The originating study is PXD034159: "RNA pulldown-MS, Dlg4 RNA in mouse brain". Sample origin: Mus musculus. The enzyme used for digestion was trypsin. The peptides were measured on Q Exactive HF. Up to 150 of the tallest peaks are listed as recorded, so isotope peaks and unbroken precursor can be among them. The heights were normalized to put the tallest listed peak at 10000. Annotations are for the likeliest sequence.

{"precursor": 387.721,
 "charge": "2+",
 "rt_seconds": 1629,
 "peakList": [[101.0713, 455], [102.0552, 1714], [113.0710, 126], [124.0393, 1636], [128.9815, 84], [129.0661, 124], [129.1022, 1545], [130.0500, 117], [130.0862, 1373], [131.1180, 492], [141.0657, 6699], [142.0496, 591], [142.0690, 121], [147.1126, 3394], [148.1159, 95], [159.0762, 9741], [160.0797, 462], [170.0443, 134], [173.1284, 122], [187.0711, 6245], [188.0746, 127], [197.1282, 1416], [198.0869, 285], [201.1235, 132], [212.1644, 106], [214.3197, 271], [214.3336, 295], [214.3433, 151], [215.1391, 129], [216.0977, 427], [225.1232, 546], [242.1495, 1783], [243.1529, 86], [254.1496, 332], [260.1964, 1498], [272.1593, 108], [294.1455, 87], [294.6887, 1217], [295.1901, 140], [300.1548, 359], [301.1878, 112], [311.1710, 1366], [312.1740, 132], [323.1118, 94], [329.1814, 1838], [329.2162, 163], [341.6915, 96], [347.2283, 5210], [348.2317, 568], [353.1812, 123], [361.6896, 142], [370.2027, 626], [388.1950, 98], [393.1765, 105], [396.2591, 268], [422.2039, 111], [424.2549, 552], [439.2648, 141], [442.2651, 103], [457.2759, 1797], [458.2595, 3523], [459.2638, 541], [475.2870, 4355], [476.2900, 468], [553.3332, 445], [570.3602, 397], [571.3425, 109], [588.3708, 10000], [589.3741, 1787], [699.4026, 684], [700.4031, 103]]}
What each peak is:
147.1126 → y1 +K
260.1964 → y2 +L
347.2283 → y3 +S
475.2870 → y4 +Q
588.3708 → y5 +I
294.6887 → y5++
187.0711 → b2 +GE
300.1548 → b3 +I
129.1022 → y1-H2O
130.0862 → y1-NH3
329.2162 → y3-H2O
457.2759 → y4-H2O
458.2595 → y4-NH3
570.3602 → y5-H2O
571.3425 → y5-NH3
699.4026 → y6-H2O
159.0762 → a2
272.1593 → a3
173.1284 → int SL-CO
198.0869 → int QS-H2O
201.1235 → int SL
216.0977 → int QS
242.1495 → int IQ
311.1710 → int IQS-H2O
329.1814 → int IQS
442.2651 → int IQSL
101.0713 → immonium Q
102.0552 → immonium E
148.1159 → y1 iso1
160.0797 → a2 iso1
188.0746 → b2 iso1
243.1529 → int IQ iso1
295.1901 → y5++ iso1
312.1740 → int IQS-H2O iso1
348.2317 → y3 iso1
459.2638 → y4-NH3 iso1
476.2900 → y4 iso1
589.3741 → y5 iso1
700.4031 → y6-H2O iso1
Call: GEIQSLK, confident, 99%
Calculated monoisotopic mass: 773.4283 Da | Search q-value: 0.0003 | Neutral mass: 773.427 Da | Order not fixed by the main ion series: G1-E2